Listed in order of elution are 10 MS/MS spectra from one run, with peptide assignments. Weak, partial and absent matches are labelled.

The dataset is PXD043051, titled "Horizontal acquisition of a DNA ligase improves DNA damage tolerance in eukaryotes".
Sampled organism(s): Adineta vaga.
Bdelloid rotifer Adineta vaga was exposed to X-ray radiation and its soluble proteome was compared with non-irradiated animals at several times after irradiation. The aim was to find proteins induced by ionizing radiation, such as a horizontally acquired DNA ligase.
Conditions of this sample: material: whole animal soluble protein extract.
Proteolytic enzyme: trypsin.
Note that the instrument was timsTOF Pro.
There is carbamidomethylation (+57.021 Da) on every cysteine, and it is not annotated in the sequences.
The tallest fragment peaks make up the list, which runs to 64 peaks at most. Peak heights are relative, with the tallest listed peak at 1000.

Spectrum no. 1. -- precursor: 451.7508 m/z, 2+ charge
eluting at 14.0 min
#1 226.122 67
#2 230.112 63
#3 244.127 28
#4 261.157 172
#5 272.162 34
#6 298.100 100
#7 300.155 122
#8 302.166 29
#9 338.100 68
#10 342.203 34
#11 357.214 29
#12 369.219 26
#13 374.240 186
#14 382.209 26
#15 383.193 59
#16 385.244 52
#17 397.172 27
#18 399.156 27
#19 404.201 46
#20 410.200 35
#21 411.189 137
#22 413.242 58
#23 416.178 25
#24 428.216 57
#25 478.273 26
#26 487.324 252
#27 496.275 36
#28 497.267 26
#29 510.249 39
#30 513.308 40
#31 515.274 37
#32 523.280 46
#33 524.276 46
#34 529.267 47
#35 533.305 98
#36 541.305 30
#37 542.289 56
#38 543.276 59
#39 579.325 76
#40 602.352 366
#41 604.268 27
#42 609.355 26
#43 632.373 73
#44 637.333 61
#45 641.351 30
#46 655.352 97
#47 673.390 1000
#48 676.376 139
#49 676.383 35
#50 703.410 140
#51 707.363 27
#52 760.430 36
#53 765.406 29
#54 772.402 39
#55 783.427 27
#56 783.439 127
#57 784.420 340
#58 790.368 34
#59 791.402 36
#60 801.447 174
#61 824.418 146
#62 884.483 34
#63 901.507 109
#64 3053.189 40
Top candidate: TQADLINK 99%
Theoretical neutral mass: 901.4869 Da
Error: +0.2 ppm
Bonds covered: 6 of 7
Residues the ladder does not order: N7-K8
Peak annotations:
#1 226.122 67 (?)
#2 230.112 63 (b(2))
#3 244.127 28 (y(2)-NH3)
#4 261.157 172 (y(2))
#5 272.162 34 (?)
#6 298.100 100 (?)
#7 300.155 122 (ADL internal)
#8 302.166 29 (?)
#9 338.100 68 (?)
#10 342.203 34 (DLI internal)
#11 357.214 29 (y(3)-NH3)
#12 369.219 26 (?)
#13 374.240 186 (y(3))
#14 382.209 26 (?)
#15 383.193 59 (?)
#16 385.244 52 (?)
#17 397.172 27 (?)
#18 399.156 27 (b(4)-NH3)
#19 404.201 46 (?)
#20 410.200 35 (?)
#21 411.189 137 (?)
#22 413.242 58 (ADLI internal)
#23 416.178 25 (b(4))
#24 428.216 57 (QADL internal)
#25 478.273 26 (?)
#26 487.324 252 (y(4))
#27 496.275 36 (?)
#28 497.267 26 (?)
#29 510.249 39 (?)
#30 513.308 40 (?)
#31 515.274 37 (?)
#32 523.280 46 (?)
#33 524.276 46 (?)
#34 529.267 47 (b(5))
#35 533.305 98 (?)
#36 541.305 30 (?)
#37 542.289 56 (?)
#38 543.276 59 (?)
#39 579.325 76 (?)
#40 602.352 366 (y(5))
#41 604.268 27 (?)
#42 609.355 26 (?)
#43 632.373 73 (?)
#44 637.333 61 (?)
#45 641.351 30 (?)
#46 655.352 97 (?)
#47 673.390 1000 (y(6))
#48 676.376 139 (?)
#49 676.383 35 (?)
#50 703.410 140 (?)
#51 707.363 27 (?)
#52 760.430 36 (?)
#53 765.406 29 (?)
#54 772.402 39 (?)
#55 783.427 27 (?)
#56 783.439 127 (y(7)-H2O)
#57 784.420 340 (y(7)-NH3)
#58 790.368 34 (?)
#59 791.402 36 (?)
#60 801.447 174 (y(7))
#61 824.418 146 (?)
#62 884.483 34 (?)
#63 901.507 109 (?)
#64 3053.189 40 (?)

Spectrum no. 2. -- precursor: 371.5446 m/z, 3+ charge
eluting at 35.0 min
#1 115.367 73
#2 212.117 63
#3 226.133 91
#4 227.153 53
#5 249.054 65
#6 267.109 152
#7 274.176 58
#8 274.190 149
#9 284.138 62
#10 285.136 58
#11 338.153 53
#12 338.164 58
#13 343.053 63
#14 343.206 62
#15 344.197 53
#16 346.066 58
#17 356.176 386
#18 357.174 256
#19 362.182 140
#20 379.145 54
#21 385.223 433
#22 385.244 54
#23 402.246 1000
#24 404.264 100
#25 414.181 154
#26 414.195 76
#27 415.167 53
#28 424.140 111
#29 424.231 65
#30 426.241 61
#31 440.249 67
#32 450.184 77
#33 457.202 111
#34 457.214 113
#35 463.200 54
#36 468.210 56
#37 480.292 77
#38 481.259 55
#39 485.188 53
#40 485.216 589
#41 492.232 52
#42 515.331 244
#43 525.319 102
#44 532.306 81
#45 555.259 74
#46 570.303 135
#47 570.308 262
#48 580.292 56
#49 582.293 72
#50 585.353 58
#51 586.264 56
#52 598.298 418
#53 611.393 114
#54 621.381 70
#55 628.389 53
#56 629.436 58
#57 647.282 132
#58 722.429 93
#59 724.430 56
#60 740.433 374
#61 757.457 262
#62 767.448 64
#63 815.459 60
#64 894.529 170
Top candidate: AFHELLQVR 99%
Theoretical neutral mass: 1111.6138 Da
Error: -1.7 ppm
Bonds covered: 6 of 8
Residues the ladder does not order: A1-F2, V8-R9
Peak annotations:
#1 115.367 73 (?)
#2 212.117 63 (?)
#3 226.133 91 (?)
#4 227.153 53 (?)
#5 249.054 65 (?)
#6 267.109 152 (HE internal)
#7 274.176 58 (?)
#8 274.190 149 (y(2))
#9 284.138 62 (?)
#10 285.136 58 (FH internal)
#11 338.153 53 (?)
#12 338.164 58 (b(3)-H2O)
#13 343.053 63 (?)
#14 343.206 62 (?)
#15 344.197 53 (?)
#16 346.066 58 (?)
#17 356.176 386 (b(3))
#18 357.174 256 (?)
#19 362.182 140 (?)
#20 379.145 54 (?)
#21 385.223 433 (y(3)-NH3)
#22 385.244 54 (?)
#23 402.246 1000 (y(3))
#24 404.264 100 (?)
#25 414.181 154 (FHE internal)
#26 414.195 76 (?)
#27 415.167 53 (?)
#28 424.140 111 (?)
#29 424.231 65 (?)
#30 426.241 61 (?)
#31 440.249 67 (?)
#32 450.184 77 (?)
#33 457.202 111 (?)
#34 457.214 113 (?)
#35 463.200 54 (?)
#36 468.210 56 (?)
#37 480.292 77 (?)
#38 481.259 55 (?)
#39 485.188 53 (?)
#40 485.216 589 (b(4))
#41 492.232 52 (?)
#42 515.331 244 (y(4))
#43 525.319 102 (?)
#44 532.306 81 (?)
#45 555.259 74 (?)
#46 570.303 135 (a(5))
#47 570.308 262 (?)
#48 580.292 56 (b(5)-H2O)
#49 582.293 72 (?)
#50 585.353 58 (?)
#51 586.264 56 (?)
#52 598.298 418 (b(5))
#53 611.393 114 (y(5)-NH3)
#54 621.381 70 (?)
#55 628.389 53 (?)
#56 629.436 58 (?)
#57 647.282 132 (?)
#58 722.429 93 (?)
#59 724.430 56 (?)
#60 740.433 374 (y(6)-NH3)
#61 757.457 262 (y(6))
#62 767.448 64 (?)
#63 815.459 60 (?)
#64 894.529 170 (y(7))

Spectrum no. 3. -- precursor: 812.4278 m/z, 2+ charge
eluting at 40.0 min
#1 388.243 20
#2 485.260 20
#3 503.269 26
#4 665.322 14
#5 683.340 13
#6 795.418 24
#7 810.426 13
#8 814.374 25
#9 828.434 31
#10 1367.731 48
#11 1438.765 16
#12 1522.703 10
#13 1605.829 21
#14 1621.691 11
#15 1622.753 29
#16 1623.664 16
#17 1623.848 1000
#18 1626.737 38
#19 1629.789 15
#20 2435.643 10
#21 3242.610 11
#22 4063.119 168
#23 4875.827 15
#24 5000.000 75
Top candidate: GQAPETVIPLDDGRR 90%
Theoretical neutral mass: 1622.8376 Da
Error: +2.1 ppm
Bonds covered: 6 of 14
Residues the ladder does not order: G1-Q2, P4-V7, P9-D11, G13-R15
Peak annotations:
#1 388.243 20 (y(3))
#2 485.260 20 (y(4)-H2O)
#3 503.269 26 (y(4))
#4 665.322 14 (b(7)-H2O)
#5 683.340 13 (b(7))
#6 795.418 24 (?)
#7 810.426 13 (y(7)-H2O)
#8 814.374 25 (?)
#9 828.434 31 (y(7))
#10 1367.731 48 (y(12))
#11 1438.765 16 (y(13))
#12 1522.703 10 (?)
#13 1605.829 21 (?)
#14 1621.691 11 (?)
#15 1622.753 29 (?)
#16 1623.664 16 (?)
#17 1623.848 1000 (parent)
#18 1626.737 38 (?)
#19 1629.789 15 (?)
#20 2435.643 10 (?)
#21 3242.610 11 (?)
#22 4063.119 168 (?)
#23 4875.827 15 (?)
#24 5000.000 75 (?)

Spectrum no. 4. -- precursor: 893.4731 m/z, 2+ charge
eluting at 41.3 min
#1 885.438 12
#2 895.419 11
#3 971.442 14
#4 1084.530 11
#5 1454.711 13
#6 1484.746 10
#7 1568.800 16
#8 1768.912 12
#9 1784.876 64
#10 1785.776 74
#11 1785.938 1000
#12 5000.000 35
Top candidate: RQVEEAEEIASVNLAK 60%; or anything else 40%
Peak annotations:
#1 885.438 12 (?)
#2 895.419 11 (?)
#3 971.442 14 (b(8))
#4 1084.530 11 (b(9))
#5 1454.711 13 (?)
#6 1484.746 10 (y(14)-NH3)
#7 1568.800 16 (b(14))
#8 1768.912 12 (?)
#9 1784.876 64 (?)
#10 1785.776 74 (?)
#11 1785.938 1000 (parent)
#12 5000.000 35 (?)

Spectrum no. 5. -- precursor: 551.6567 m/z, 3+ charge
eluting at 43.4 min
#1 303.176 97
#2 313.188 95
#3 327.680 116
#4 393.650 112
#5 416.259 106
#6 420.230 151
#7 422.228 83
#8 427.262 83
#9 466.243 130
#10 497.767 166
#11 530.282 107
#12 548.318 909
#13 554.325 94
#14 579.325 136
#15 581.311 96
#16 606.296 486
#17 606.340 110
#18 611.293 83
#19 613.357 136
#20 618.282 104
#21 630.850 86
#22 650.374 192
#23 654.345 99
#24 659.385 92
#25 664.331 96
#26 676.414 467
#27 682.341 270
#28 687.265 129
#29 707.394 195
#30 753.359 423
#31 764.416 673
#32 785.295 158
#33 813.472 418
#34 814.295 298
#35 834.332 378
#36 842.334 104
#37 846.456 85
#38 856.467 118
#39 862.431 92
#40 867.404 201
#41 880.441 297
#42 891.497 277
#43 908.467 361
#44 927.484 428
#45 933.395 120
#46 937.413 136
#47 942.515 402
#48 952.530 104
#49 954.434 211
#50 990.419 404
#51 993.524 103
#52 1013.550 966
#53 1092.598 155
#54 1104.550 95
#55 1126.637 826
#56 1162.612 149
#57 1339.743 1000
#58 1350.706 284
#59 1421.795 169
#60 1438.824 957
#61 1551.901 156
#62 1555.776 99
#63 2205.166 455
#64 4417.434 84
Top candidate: TIVNVLAEHKPYLR 99%
Theoretical neutral mass: 1651.9410 Da
Error: +4.4 ppm
Bonds covered: 10 of 13
Residues the ladder does not order: P11-R14
Peak annotations:
#1 303.176 97 (?)
#2 313.188 95 (VNV internal)
#3 327.680 116 (?)
#4 393.650 112 (?)
#5 416.259 106 (?)
#6 420.230 151 (?)
#7 422.228 83 (?)
#8 427.262 83 (?)
#9 466.243 130 (AEHK internal)
#10 497.767 166 (?)
#11 530.282 107 (?)
#12 548.318 909 (y(4))
#13 554.325 94 (?)
#14 579.325 136 (?)
#15 581.311 96 (?)
#16 606.296 486 (?)
#17 606.340 110 (?)
#18 611.293 83 (?)
#19 613.357 136 (y(10)^2)
#20 618.282 104 (?)
#21 630.850 86 (?)
#22 650.374 192 (?)
#23 654.345 99 (?)
#24 659.385 92 (y(5)-NH3)
#25 664.331 96 (?)
#26 676.414 467 (y(5))
#27 682.341 270 (?)
#28 687.265 129 (?)
#29 707.394 195 (?)
#30 753.359 423 (?)
#31 764.416 673 (?)
#32 785.295 158 (?)
#33 813.472 418 (y(6))
#34 814.295 298 (?)
#35 834.332 378 (?)
#36 842.334 104 (?)
#37 846.456 85 (?)
#38 856.467 118 (?)
#39 862.431 92 (?)
#40 867.404 201 (?)
#41 880.441 297 (?)
#42 891.497 277 (?)
#43 908.467 361 (?)
#44 927.484 428 (?)
#45 933.395 120 (?)
#46 937.413 136 (?)
#47 942.515 402 (y(7))
#48 952.530 104 (?)
#49 954.434 211 (?)
#50 990.419 404 (?)
#51 993.524 103 (?)
#52 1013.550 966 (y(8))
#53 1092.598 155 (?)
#54 1104.550 95 (?)
#55 1126.637 826 (y(9))
#56 1162.612 149 (?)
#57 1339.743 1000 (y(11))
#58 1350.706 284 (?)
#59 1421.795 169 (y(12)-NH3)
#60 1438.824 957 (y(12))
#61 1551.901 156 (y(13))
#62 1555.776 99 (?)
#63 2205.166 455 (?)
#64 4417.434 84 (?)

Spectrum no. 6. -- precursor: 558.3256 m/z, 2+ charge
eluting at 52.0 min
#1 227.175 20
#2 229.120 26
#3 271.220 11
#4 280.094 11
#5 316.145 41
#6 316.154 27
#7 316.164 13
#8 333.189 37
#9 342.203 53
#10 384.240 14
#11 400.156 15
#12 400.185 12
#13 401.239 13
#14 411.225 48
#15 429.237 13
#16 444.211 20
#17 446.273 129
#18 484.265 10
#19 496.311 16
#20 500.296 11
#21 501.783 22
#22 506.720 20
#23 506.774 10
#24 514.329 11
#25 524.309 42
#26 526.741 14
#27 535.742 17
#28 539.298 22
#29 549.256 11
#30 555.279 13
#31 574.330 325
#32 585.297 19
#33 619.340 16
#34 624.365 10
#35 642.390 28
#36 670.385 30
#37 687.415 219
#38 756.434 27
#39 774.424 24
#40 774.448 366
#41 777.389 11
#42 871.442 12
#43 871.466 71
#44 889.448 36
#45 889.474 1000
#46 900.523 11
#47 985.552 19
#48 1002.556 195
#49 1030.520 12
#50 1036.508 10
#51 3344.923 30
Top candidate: LLDSLQLSAR 99%
Theoretical neutral mass: 1114.6346 Da
Error: +1.8 ppm
Bonds covered: 7 of 9
Residues the ladder does not order: S8-R10
Peak annotations:
#1 227.175 20 (b(2))
#2 229.120 26 (LD internal)
#3 271.220 11 (?)
#4 280.094 11 (?)
#5 316.145 41 (?)
#6 316.154 27 (?)
#7 316.164 13 (y(3)-NH3)
#8 333.189 37 (y(3))
#9 342.203 53 (b(3))
#10 384.240 14 (?)
#11 400.156 15 (?)
#12 400.185 12 (?)
#13 401.239 13 (a(4))
#14 411.225 48 (b(4)-H2O)
#15 429.237 13 (b(4))
#16 444.211 20 (DSLQ internal)
#17 446.273 129 (y(4))
#18 484.265 10 (?)
#19 496.311 16 (?)
#20 500.296 11 (?)
#21 501.783 22 (y(9)^2)
#22 506.720 20 (?)
#23 506.774 10 (?)
#24 514.329 11 (?)
#25 524.309 42 (b(5)-H2O)
#26 526.741 14 (?)
#27 535.742 17 (?)
#28 539.298 22 (?)
#29 549.256 11 (?)
#30 555.279 13 (?)
#31 574.330 325 (y(5))
#32 585.297 19 (?)
#33 619.340 16 (?)
#34 624.365 10 (?)
#35 642.390 28 (?)
#36 670.385 30 (b(6))
#37 687.415 219 (y(6))
#38 756.434 27 (y(7)-H2O)
#39 774.424 24 (?)
#40 774.448 366 (y(7))
#41 777.389 11 (?)
#42 871.442 12 (?)
#43 871.466 71 (y(8)-H2O)
#44 889.448 36 (?)
#45 889.474 1000 (y(8))
#46 900.523 11 (?)
#47 985.552 19 (?)
#48 1002.556 195 (y(9))
#49 1030.520 12 (?)
#50 1036.508 10 (?)
#51 3344.923 30 (?)

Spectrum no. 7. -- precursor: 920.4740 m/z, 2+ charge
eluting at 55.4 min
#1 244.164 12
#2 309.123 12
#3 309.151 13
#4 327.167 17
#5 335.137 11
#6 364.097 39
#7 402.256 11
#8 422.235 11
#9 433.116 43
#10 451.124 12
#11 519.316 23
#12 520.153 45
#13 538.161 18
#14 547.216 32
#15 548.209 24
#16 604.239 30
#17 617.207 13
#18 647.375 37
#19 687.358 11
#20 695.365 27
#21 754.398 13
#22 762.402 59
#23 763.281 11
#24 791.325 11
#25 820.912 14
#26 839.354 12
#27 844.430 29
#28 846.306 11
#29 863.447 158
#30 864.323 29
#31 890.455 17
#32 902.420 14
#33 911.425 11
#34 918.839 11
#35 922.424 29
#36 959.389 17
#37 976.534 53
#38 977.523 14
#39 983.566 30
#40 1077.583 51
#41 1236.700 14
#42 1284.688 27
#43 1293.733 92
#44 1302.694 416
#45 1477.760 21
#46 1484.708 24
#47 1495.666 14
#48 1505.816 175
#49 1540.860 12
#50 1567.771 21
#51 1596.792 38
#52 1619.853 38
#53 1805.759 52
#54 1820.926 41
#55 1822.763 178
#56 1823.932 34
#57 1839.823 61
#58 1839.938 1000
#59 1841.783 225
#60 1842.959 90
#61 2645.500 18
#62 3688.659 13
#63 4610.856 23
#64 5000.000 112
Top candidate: YGNPDGPGVTHFGIALPK 90%
Theoretical neutral mass: 1838.9315 Da
Error: +1.0 ppm
Bonds covered: 6 of 17
Residues the ladder does not order: Y1-G2, P4-D5, P7-V9, T10-L16, P17-K18
Peak annotations:
#1 244.164 12 (y(2))
#2 309.123 12 (?)
#3 309.151 13 (?)
#4 327.167 17 (?)
#5 335.137 11 (b(3))
#6 364.097 39 (?)
#7 402.256 11 (?)
#8 422.235 11 (?)
#9 433.116 43 (?)
#10 451.124 12 (?)
#11 519.316 23 (?)
#12 520.153 45 (?)
#13 538.161 18 (?)
#14 547.216 32 (b(5))
#15 548.209 24 (?)
#16 604.239 30 (b(6))
#17 617.207 13 (?)
#18 647.375 37 (y(13)^2)
#19 687.358 11 (?)
#20 695.365 27 (?)
#21 754.398 13 (?)
#22 762.402 59 (?)
#23 763.281 11 (?)
#24 791.325 11 (?)
#25 820.912 14 (?)
#26 839.354 12 (b(9)-H2O)
#27 844.430 29 (?)
#28 846.306 11 (?)
#29 863.447 158 (?)
#30 864.323 29 (?)
#31 890.455 17 (?)
#32 902.420 14 (?)
#33 911.425 11 (?)
#34 918.839 11 (?)
#35 922.424 29 (?)
#36 959.389 17 (?)
#37 976.534 53 (?)
#38 977.523 14 (?)
#39 983.566 30 (y(9))
#40 1077.583 51 (?)
#41 1236.700 14 (y(12))
#42 1284.688 27 (?)
#43 1293.733 92 (y(13))
#44 1302.694 416 (?)
#45 1477.760 21 (?)
#46 1484.708 24 (?)
#47 1495.666 14 (?)
#48 1505.816 175 (y(15))
#49 1540.860 12 (?)
#50 1567.771 21 (?)
#51 1596.792 38 (b(16))
#52 1619.853 38 (y(16))
#53 1805.759 52 (?)
#54 1820.926 41 (?)
#55 1822.763 178 (?)
#56 1823.932 34 (?)
#57 1839.823 61 (?)
#58 1839.938 1000 (parent)
#59 1841.783 225 (?)
#60 1842.959 90 (?)
#61 2645.500 18 (?)
#62 3688.659 13 (?)
#63 4610.856 23 (?)
#64 5000.000 112 (?)

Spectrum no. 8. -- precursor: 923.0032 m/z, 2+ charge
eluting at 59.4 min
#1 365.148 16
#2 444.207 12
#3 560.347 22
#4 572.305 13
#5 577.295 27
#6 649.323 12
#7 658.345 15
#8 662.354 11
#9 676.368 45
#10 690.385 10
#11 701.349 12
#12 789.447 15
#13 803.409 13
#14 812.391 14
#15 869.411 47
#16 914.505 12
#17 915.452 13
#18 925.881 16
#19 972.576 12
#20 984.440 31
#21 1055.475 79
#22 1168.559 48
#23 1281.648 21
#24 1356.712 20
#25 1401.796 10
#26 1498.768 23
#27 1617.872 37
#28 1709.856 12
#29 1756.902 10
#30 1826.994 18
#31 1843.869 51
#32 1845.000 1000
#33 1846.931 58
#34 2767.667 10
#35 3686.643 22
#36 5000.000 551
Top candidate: VQSEKETADALLAAAISK 90%
Theoretical neutral mass: 1843.9891 Da
Error: +1.5 ppm
Bonds covered: 8 of 17
Residues the ladder does not order: V1-Q2, S3-E4, T7-A8, D9-L12, I16-K18
Peak annotations:
#1 365.148 16 (?)
#2 444.207 12 (b(4))
#3 560.347 22 (y(6))
#4 572.305 13 (b(5))
#5 577.295 27 (?)
#6 649.323 12 (?)
#7 658.345 15 (?)
#8 662.354 11 (?)
#9 676.368 45 (?)
#10 690.385 10 (?)
#11 701.349 12 (b(6))
#12 789.447 15 (?)
#13 803.409 13 (?)
#14 812.391 14 (?)
#15 869.411 47 (?)
#16 914.505 12 (?)
#17 915.452 13 (?)
#18 925.881 16 (?)
#19 972.576 12 (y(10))
#20 984.440 31 (?)
#21 1055.475 79 (?)
#22 1168.559 48 (?)
#23 1281.648 21 (?)
#24 1356.712 20 (b(13))
#25 1401.796 10 (y(14))
#26 1498.768 23 (b(15))
#27 1617.872 37 (y(16))
#28 1709.856 12 (?)
#29 1756.902 10 (?)
#30 1826.994 18 (?)
#31 1843.869 51 (?)
#32 1845.000 1000 (parent)
#33 1846.931 58 (?)
#34 2767.667 10 (?)
#35 3686.643 22 (?)
#36 5000.000 551 (?)

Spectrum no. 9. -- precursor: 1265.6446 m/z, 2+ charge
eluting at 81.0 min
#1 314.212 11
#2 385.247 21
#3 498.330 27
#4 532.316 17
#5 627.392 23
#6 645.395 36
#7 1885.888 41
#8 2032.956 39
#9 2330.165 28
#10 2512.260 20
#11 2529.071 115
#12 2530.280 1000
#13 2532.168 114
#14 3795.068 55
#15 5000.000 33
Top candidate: TVLAIFPSPMSYAGPTEVQWHAK 60%; or anything else 40%
Peak annotations:
#1 314.212 11 (b(3))
#2 385.247 21 (b(4))
#3 498.330 27 (b(5))
#4 532.316 17 (?)
#5 627.392 23 (b(6)-H2O)
#6 645.395 36 (b(6))
#7 1885.888 41 (y(17))
#8 2032.956 39 (y(18))
#9 2330.165 28 (y(21))
#10 2512.260 20 (?)
#11 2529.071 115 (?)
#12 2530.280 1000 (parent)
#13 2532.168 114 (?)
#14 3795.068 55 (?)
#15 5000.000 33 (?)

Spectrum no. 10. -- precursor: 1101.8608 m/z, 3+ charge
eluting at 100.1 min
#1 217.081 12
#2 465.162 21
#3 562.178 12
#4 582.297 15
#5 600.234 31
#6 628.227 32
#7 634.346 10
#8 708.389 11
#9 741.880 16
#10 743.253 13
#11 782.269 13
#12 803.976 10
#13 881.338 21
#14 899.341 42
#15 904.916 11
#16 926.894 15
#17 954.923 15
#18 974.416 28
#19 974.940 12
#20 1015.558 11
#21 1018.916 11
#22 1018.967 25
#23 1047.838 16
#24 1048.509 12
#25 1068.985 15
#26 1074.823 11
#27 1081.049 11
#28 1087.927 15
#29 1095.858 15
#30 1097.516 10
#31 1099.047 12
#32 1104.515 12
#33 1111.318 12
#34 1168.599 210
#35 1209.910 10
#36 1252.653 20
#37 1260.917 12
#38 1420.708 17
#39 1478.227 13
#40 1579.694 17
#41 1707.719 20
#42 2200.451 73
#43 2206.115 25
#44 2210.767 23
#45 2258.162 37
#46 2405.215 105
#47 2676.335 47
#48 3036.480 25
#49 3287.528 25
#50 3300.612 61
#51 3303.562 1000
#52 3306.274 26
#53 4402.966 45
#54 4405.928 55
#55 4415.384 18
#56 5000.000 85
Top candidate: YGEDYDGVFTWVFEISGAVPPEHLIDGYK 90%
Theoretical neutral mass: 3302.5448 Da
Error: +4.8 ppm
Bonds covered: 11 of 28
Residues the ladder does not order: Y1-D4, T10-F13, E14-I15, S16-A18, P20-H23, L24-K29
Peak annotations:
#1 217.081 12 (?)
#2 465.162 21 (b(4))
#3 562.178 12 (?)
#4 582.297 15 (?)
#5 600.234 31 (a(5))
#6 628.227 32 (b(5))
#7 634.346 10 (y(11)^2)
#8 708.389 11 (y(6))
#9 741.880 16 (y(14)^2)
#10 743.253 13 (b(6))
#11 782.269 13 (b(7)-H2O)
#12 803.976 10 (?)
#13 881.338 21 (b(8)-H2O)
#14 899.341 42 (b(8))
#15 904.916 11 (?)
#16 926.894 15 (?)
#17 954.923 15 (?)
#18 974.416 28 (?)
#19 974.940 12 (?)
#20 1015.558 11 (?)
#21 1018.916 11 (?)
#22 1018.967 25 (?)
#23 1047.838 16 (?)
#24 1048.509 12 (?)
#25 1068.985 15 (?)
#26 1074.823 11 (?)
#27 1081.049 11 (?)
#28 1087.927 15 (?)
#29 1095.858 15 (parent-H2O^3)
#30 1097.516 10 (?)
#31 1099.047 12 (?)
#32 1104.515 12 (?)
#33 1111.318 12 (?)
#34 1168.599 210 (y(10))
#35 1209.910 10 (?)
#36 1252.653 20 (y(22)^2)
#37 1260.917 12 (?)
#38 1420.708 17 (?)
#39 1478.227 13 (?)
#40 1579.694 17 (b(13))
#41 1707.719 20 (?)
#42 2200.451 73 (?)
#43 2206.115 25 (?)
#44 2210.767 23 (?)
#45 2258.162 37 (y(20))
#46 2405.215 105 (y(21))
#47 2676.335 47 (y(24))
#48 3036.480 25 (?)
#49 3287.528 25 (?)
#50 3300.612 61 (?)
#51 3303.562 1000 (parent)
#52 3306.274 26 (?)
#53 4402.966 45 (?)
#54 4405.928 55 (?)
#55 4415.384 18 (?)
#56 5000.000 85 (?)